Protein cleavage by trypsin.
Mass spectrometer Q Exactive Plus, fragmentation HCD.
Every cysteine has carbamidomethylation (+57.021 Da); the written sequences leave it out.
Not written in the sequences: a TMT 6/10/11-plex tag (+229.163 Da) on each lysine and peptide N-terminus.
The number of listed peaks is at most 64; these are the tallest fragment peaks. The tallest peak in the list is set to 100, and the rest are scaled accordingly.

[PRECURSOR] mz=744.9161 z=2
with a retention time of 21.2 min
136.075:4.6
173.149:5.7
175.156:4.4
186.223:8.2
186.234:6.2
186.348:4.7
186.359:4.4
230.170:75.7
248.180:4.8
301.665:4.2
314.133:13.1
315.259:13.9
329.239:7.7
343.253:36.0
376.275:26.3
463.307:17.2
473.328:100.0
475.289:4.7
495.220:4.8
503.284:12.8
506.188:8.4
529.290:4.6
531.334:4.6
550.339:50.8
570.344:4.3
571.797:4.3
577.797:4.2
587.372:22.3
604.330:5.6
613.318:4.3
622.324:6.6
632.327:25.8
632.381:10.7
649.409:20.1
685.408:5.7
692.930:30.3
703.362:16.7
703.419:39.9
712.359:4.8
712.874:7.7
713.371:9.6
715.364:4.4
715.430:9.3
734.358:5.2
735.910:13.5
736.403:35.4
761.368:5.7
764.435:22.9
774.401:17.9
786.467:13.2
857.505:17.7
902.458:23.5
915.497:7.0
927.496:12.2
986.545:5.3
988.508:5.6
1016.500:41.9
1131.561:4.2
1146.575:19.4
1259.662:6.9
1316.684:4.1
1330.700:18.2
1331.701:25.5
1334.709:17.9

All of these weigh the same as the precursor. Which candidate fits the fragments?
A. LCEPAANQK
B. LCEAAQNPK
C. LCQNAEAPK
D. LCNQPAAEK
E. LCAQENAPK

B - LCEAAQNPK. Matched ions (b and y): 7 for A, 15 for B, 7 for C, 5 for D and 8 for E.

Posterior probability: 99%
Explained peaks:
ion	m/z
cleaved tag	230.170
a1	315.259
b1	343.253
y1	376.275
y2	473.328
a2	475.289
b2	503.284
y3-NH3	570.344
y3	587.372
a3	604.330
b3	632.327
b4	703.362
y4	715.430
prec-H2O 2+	735.910
prec-NH3 2+	736.403
b5	774.401
y5	786.467
y6	857.505
b6	902.458
y7	986.545
a7	988.508
b7	1016.500
y8	1146.575